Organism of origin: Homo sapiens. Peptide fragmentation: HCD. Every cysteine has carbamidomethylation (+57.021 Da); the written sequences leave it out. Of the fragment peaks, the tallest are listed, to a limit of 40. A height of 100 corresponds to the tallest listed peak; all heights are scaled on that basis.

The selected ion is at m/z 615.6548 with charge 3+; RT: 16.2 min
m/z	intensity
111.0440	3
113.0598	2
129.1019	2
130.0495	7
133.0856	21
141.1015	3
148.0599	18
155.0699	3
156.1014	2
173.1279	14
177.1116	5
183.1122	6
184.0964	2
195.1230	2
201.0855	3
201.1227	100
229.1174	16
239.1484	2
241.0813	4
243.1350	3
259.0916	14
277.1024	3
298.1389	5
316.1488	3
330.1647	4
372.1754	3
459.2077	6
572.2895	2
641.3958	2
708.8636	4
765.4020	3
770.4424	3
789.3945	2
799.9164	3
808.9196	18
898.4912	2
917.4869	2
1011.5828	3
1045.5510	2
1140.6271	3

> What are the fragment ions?
y1 = 148.06, y2 = 277.10, y7 = 789.39, y8 = 917.49, y9 = 1045.55, y12²⁺ = 708.86, y13²⁺ = 765.40, y14²⁺ = 808.92, b2 = 229.12, b3 = 316.15, y1-H2O = 130.05, y2-H2O = 259.09, y10-H2O = 1140.63, y14-H2O²⁺ = 799.92, b3-H2O = 298.14, a2 = 201.12, internal EA = 201.09, internal LE = 243.14, internal SLE = 330.16, internal LEE = 372.18, internal SLEE = 459.21

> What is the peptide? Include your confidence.
DLSLEEIQKKLEAAEE
Match confidence: 0.99
Alternative assignments: none found

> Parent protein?
Stathmin (STMN1, P16949), residues 44 to 59 (shared; other genes: 1).

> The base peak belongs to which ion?
The ion observed at m/z 201.1227 is a2. It represents the first 2 residues (DL), charge 1+, minus CO.

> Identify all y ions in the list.
y1, y2, y7, y8, y9, y12, y13 and y14.

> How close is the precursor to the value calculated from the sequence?
Calculated m/z: 615.6544; error: +0.6 ppm.